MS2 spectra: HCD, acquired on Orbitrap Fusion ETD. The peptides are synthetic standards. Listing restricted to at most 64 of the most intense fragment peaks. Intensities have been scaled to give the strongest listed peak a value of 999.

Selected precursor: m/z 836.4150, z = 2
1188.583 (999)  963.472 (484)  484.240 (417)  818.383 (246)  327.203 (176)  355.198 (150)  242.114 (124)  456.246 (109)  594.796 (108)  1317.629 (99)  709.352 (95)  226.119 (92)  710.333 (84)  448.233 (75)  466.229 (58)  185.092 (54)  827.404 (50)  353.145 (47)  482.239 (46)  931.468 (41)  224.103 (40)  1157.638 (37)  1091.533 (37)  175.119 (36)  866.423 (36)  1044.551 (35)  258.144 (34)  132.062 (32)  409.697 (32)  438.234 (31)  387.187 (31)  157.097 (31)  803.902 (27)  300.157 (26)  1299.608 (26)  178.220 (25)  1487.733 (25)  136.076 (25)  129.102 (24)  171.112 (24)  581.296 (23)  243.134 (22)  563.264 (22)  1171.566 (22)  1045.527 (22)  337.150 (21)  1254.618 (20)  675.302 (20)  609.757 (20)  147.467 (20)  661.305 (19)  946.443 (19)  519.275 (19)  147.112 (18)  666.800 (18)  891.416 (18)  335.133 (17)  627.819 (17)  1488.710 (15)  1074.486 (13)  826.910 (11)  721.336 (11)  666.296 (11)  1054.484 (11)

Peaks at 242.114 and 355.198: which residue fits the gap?
Observed 113.084, residue mass 113.084, matched to leucine or isoleucine (L/I).

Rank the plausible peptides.
PSGLEPQPGVFDC[Carbamidomethyl]LR
ID confidence: 99%

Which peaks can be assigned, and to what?
* 1188.583 = y10
* 963.472 = y8
* 484.240 = b5
* 327.203 = a4
* 355.198 = b4
* 242.114 = b3
* 456.246 = a5
* 594.796 = y10 2+
* 1317.629 = y11
* 709.352 = b7
* 226.119 = int. PQ
* 710.333 = y5
* 448.233 = y3
* 466.229 = b5-H2O
* 185.092 = b2
* 827.404 = parent-H2O 2+
* 482.239 = y8 2+
* 224.103 = b3-H2O
* 1091.533 = y9
* 175.119 = y1
* 866.423 = y7
* 258.144 = int. SGL
* 387.187 = int. SGLE
* 157.097 = a2
* 300.157 = int. GLE
* 1299.608 = y11-H2O
* 1487.733 = y13
* 171.112 = int. GL
* 581.296 = b6
* 243.134 = int. LE
* 563.264 = y4
* 1171.566 = y10-NH3
* 946.443 = y8-NH3

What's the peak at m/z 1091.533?
m/z 1091.533 corresponds to y9, i.e. the last 9 residues (QPGVFDCLR), charge 1+.

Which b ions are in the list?
b2, b3, b4, b5, b6 and b7.

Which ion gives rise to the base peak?
That's y10 at m/z 1188.583, in other words the last 10 residues (PQPGVFDCLR), charge 1+.